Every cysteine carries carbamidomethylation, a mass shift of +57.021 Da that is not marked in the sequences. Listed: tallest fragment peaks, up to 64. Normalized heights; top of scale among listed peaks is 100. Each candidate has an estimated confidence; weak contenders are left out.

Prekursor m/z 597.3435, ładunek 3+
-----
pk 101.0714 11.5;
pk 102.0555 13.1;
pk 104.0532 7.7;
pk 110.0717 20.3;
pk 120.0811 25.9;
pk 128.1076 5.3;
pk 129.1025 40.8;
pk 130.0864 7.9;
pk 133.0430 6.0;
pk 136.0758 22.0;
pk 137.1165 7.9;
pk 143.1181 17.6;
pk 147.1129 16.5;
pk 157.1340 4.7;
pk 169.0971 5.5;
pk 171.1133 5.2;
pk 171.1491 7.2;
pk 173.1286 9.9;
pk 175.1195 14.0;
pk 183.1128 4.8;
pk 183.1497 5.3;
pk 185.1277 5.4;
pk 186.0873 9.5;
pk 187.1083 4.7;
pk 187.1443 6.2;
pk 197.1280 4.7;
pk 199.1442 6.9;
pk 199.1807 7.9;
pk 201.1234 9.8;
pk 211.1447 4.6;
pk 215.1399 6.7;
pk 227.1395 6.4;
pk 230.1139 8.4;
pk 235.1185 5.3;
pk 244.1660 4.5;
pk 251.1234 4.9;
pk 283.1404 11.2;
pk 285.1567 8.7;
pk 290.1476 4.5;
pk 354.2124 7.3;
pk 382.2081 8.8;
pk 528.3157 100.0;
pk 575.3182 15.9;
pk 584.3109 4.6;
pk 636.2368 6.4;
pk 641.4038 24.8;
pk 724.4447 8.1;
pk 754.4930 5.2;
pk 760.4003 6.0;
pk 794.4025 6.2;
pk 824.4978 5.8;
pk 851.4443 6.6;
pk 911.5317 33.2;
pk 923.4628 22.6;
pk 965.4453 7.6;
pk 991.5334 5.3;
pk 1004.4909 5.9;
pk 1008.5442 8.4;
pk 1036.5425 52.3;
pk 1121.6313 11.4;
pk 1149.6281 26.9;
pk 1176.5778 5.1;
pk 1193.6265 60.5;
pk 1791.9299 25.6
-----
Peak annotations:
  147.1129 y1 +K
  528.3157 y5
  641.4038 y6 +I
  754.4930 y7 +L
  923.4628 b9
  1036.5425 b10 +L
  1149.6281 b11 +L
  575.3182 b11^2
  129.1025 y1-H2O
  130.0864 y1-NH3
  1008.5442 a10
  1121.6313 a11
  283.1404 int. PAN
  285.1567 int. ANV
  382.2081 int. PANV
  110.0717 imm. H
Call: IKTHPSGSDLLIPANVK (confidence 0.90)
Modifications: none
Molecular formula: C80H136N22O24
Theoretical neutral mass: 1789.0098 Da
Bonds covered: 5 of 16
Source protein: PH-interacting protein (PHIP, F1NXP9)
Organism: Gallus gallus
Measured neutral mass: 1789.009 Da
Stretches of unproven order: I1-D9, P13-V16

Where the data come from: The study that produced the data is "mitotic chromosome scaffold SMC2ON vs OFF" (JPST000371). The sample derives from Gallus gallus. The sample: material: mitotic chromosome scaffold; silac mix: SMC2 on versus SMC2 off. Protease: trypsin. Acquisition instrument: LTQ Orbitrap Velos.